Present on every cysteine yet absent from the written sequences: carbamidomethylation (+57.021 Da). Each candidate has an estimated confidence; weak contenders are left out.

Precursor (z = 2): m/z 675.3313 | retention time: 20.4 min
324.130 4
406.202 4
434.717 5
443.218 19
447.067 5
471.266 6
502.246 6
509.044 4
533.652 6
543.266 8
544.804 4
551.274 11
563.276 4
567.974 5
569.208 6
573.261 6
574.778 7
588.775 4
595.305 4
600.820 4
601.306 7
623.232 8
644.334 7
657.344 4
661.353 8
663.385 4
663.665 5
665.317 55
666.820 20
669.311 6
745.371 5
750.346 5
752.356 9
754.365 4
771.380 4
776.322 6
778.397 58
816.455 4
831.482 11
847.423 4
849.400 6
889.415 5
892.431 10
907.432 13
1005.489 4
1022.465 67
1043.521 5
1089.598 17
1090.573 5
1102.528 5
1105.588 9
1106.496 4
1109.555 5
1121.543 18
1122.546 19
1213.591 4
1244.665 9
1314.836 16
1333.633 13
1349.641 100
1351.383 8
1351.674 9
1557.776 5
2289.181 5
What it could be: {"LDVDELNDTTSK": "very strong"}
Molecular formula: C55H92N14O25
Calculated monoisotopic mass: 1348.6358 Da
Explained intensity: 39%
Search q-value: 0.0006
Measured neutral mass: 1348.648 Da
Order not shown by the fragments: L1-D2, D8-K12
Identified fragments: b4 (443.218) | y5 (551.274) | y6 (665.317) | parent-NH3++ (666.820) | y7 (778.397) | y8 (907.432) | y9 (1022.465) | y10 (1121.543) | y10 iso1 (1122.546)

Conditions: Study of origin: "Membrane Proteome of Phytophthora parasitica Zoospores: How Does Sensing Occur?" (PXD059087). The biological material was derived from Phytophthora nicotianae. The proteins underwent trypsin digestion. The mass spectrometer was timsTOF Pro.